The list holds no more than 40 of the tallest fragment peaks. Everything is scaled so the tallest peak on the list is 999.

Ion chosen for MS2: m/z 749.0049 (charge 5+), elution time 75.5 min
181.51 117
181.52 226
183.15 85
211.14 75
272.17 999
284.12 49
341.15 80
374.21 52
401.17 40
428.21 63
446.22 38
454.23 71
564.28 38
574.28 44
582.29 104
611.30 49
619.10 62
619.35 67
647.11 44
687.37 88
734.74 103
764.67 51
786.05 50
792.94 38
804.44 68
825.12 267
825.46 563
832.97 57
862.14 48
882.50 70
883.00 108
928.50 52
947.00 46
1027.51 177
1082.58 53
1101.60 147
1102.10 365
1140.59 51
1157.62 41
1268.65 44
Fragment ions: y2 = 272.17, y15++ = 832.97, y16++ = 882.50, y20++ = 1082.58, y23+++ = 825.12, b5 = 446.22, b6 = 574.28, b7 = 687.37, b11 = 1027.51, b12 = 1140.59, b13 = 1268.65, b5-H2O = 428.21, int PL-CO = 183.15, int PL = 211.14, int PAD = 284.12, int GPAD = 341.15, int VDDA = 401.17, int DIQP = 454.23, int PLVDDA = 611.30, y23+++ 13C = 825.46, y16++ 13C = 883.00
Best candidate: ATSSVQLGPADIQPLVDDAVVFANQHGLVVALKDPR
Chance of being right: 0.90
PTMs: none
Calculated monoisotopic mass: 3739.9897 Da
Neutral mass: 3739.988 Da
Residues the ladder does not order: A1-V5, G8-D11, P14-V16, D17-V20, F22-D34, P35-R36

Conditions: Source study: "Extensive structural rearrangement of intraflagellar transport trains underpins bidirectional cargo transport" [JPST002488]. The sample originates from Chlamydomonas reinhardtii. Sample conditions: strain: CC-4422 (dhc1b-3, mt+); genotype: dhc1b-3 temperature-sensitive dynein-2 heavy chain mutant; material: cilia; treatment: 34 °C for 10 hours, in situ DSSO cross-linking; medium: Tris-acetate-phosphate (TAP); extract: DSSO cross-linked peptides, size exclusion chromatography fraction; fraction: SEC B2. Digestion was done with trypsin. The data come from Orbitrap Eclipse.